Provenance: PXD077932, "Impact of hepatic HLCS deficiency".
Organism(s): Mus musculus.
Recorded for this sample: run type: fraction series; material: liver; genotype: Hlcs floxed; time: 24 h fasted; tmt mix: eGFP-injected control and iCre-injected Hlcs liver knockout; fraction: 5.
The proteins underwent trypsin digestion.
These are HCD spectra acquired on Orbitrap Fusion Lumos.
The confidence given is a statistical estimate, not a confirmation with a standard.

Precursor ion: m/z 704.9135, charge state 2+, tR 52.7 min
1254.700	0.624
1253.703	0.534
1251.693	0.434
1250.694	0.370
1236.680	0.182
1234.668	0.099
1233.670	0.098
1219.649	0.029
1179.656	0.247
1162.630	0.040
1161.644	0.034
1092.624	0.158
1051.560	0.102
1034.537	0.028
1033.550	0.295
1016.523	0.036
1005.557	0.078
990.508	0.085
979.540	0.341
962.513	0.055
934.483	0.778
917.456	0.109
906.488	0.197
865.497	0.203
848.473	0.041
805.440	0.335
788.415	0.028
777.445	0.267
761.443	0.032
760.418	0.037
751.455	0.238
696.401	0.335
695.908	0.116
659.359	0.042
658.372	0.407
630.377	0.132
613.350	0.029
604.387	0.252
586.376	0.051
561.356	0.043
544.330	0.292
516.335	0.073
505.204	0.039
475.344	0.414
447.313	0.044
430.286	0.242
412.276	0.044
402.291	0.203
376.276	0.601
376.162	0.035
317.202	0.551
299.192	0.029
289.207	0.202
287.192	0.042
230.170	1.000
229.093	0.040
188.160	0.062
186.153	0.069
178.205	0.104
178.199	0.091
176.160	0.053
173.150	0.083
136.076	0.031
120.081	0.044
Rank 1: (+229.16)-SINNFEVK(+229.16) (0.99)
Mass error: -0.2 ppm
Bonds covered: 7 of 7
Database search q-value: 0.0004
Matched peaks: 230.170 is tag ion | 934.483 is b6 | 376.276 is y1 | 317.202 is b1 | 475.344 is y2 | 658.372 is b4 | 979.540 is y6 | 696.401 is prec-NH3(2+) | 805.440 is b5 | 1033.550 is b7 | 544.330 is b3 | 777.445 is a5 | 604.387 is y3 | 430.286 is b2 | 751.455 is y4 | 402.291 is a2 | 865.497 is y5 | 289.207 is a1 | 906.488 is a6 | 1092.624 is y7 | 630.377 is a4 | 695.908 is prec-H2O(2+) | 917.456 is b6-NH3 | 1005.557 is a7 | 516.335 is a3 | 962.513 is y6-NH3 | 586.376 is y3-H2O | 120.081 is immonium F | 412.276 is b2-H2O | 848.473 is y5-NH3 | 229.093 is internal NN | 505.204 is internal NNFE | 1016.523 is b7-NH3 | 376.162 is internal NNF | 788.415 is b5-NH3